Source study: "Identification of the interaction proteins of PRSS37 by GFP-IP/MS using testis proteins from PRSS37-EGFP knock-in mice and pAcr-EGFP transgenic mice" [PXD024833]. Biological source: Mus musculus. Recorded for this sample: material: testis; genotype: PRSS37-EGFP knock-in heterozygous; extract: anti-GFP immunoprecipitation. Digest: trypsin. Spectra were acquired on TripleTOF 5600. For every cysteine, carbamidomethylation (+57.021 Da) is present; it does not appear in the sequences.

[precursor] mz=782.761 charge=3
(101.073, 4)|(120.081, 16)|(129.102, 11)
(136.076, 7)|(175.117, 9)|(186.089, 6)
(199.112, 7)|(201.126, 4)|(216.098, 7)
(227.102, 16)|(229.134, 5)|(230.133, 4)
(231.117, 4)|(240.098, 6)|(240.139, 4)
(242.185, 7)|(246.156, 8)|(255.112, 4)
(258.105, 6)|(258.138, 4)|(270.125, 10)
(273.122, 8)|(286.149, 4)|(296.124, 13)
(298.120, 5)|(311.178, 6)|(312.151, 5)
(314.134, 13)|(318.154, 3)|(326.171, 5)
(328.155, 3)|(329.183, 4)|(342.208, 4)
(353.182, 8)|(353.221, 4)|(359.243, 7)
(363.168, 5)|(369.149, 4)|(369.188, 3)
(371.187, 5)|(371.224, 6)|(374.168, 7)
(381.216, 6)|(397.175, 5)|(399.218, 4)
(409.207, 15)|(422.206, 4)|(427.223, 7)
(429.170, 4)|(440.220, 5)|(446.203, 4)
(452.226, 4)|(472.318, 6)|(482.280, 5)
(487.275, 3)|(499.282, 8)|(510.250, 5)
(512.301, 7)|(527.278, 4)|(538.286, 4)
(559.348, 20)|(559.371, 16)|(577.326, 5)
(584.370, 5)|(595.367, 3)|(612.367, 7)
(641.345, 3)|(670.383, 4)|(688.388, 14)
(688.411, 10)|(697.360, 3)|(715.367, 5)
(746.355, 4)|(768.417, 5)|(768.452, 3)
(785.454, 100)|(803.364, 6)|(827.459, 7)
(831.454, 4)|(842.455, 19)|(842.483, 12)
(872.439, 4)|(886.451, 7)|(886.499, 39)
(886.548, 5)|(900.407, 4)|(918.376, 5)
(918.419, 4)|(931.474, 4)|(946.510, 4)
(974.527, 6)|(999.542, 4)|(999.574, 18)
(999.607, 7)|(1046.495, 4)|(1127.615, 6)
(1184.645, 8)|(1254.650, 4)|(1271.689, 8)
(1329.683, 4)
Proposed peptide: LKEQLSQFTSGQITPESLLAR
Confidence: 99%
Chemical formula: C103H172N28O34; Monoisotopic mass: 2345.2591 Da; Share of listed intensity explained: 52%; Protein match: Kinesin-like protein KIF15 (Kif15, Q6P9L6); Position in protein: 387-407; Organism: Mus musculus; Residues the ladder does not order: L1-K2, S6-Q7
Assigned peaks:
| m/z | ion |
|---|---|
| 120.081 | imm F |
| 175.117 | y1 |
| 216.098 | internal-SQ |
| 227.102 | internal-PE |
| 240.098 | internal-EQ-18 |
| 242.185 | b2 |
| 246.156 | y2 |
| 258.105 | internal-EQ |
| 296.124 | internal-PES-18 |
| 314.134 | internal-PES |
| 342.208 | y3-17 |
| 353.221 | b3-18 |
| 359.243 | y3 |
| 371.187 | internal-EQL |
| 371.224 | b3 |
| 472.318 | y4 |
| 499.282 | b4 |
| 538.286 | b9^2 |
| 559.348 | y5 |
| 584.370 | a5 |
| 612.367 | b5 |
| 670.383 | y6-18 |
| 688.388 | y6 |
| 768.417 | y7-17 |
| 785.454 | y7 |
| 827.459 | b7 |
| 886.499 | y8 |
| 974.527 | b8 |
| 999.574 | y9 |
| 1127.615 | y10 |
| 1184.645 | y11 |
| 1254.650 | y12-17 |
| 1271.689 | y12 |
| 1329.683 | b12-18 |